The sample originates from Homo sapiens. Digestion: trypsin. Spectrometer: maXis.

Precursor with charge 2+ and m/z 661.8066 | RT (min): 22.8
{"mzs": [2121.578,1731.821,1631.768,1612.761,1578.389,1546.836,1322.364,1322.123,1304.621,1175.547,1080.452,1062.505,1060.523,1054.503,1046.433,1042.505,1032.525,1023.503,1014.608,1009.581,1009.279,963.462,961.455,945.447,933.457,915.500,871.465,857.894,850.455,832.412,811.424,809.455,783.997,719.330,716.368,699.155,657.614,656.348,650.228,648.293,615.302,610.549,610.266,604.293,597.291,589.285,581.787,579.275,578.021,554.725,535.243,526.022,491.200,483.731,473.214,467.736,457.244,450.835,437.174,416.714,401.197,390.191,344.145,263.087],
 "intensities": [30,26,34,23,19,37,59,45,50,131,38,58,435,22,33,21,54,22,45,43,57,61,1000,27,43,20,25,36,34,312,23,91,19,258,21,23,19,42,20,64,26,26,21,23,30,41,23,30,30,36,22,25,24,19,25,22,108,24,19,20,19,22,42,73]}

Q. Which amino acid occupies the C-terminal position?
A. E, that is, glutamate.

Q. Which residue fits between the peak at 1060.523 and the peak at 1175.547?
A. That is a gap of 115.024, so it matches aspartate (D) (residue mass 115.027).

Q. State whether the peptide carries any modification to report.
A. Yes. Mods: carbamidomethylation on C3.

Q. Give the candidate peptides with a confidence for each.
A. RPC[+57.0215]FSALEVDE (very strong)

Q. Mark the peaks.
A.
263.087,y2
344.145,y3-18
416.714,b7^2
491.200,y4
579.275,b10-18^2
648.293,b5
719.330,b6
832.412,b7
933.457,a8
961.455,b8
1032.525,a9
1042.505,b9-18
1060.523,b9
1175.547,b10

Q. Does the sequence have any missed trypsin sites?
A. None were missed.

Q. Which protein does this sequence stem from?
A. Albumin (ALB, P02768), residues 509 to 519.